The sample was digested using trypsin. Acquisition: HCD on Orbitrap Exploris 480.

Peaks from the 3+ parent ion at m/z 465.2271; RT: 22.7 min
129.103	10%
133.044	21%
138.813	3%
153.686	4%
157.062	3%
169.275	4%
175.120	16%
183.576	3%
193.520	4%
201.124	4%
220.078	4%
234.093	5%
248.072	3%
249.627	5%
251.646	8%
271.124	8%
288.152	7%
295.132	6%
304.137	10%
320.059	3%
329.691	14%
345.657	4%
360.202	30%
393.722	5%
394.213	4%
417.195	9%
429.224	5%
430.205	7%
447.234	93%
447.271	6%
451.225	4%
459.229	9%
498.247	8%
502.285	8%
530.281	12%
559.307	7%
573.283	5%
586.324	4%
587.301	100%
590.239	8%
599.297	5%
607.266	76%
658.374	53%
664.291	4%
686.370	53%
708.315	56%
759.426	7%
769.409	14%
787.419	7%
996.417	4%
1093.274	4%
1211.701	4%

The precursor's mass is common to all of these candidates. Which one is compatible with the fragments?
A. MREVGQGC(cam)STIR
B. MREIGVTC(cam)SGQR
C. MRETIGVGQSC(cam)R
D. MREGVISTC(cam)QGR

(B)
For the b and y ions, the match counts are 4 for A, 13 for B, 7 for C and 7 for D.

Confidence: 0.99
Labelled peaks: y1 at 175.120; y3 at 360.202; y4 at 447.234; y5 at 607.266; y5²⁺ at 304.137; y6 at 708.315; b2 at 288.152; b3 at 417.195; b4 at 530.281; b5 at 587.301; b6 at 686.370; b7 at 787.419; b7²⁺ at 394.213; y4-H2O at 429.224; y4-NH3 at 430.205; y5-NH3 at 590.239; y5-H2O²⁺ at 295.132; y6-H2O²⁺ at 345.657; b2-NH3 at 271.124; b7-H2O at 769.409; a4 at 502.285; a5 at 559.307; a6 at 658.374; a7 at 759.426; precursor-H2O³⁺ at 459.229; int VT at 201.124; int C(cam)S-CO at 220.078; int C(cam)S at 248.072; imm C(cam) at 133.044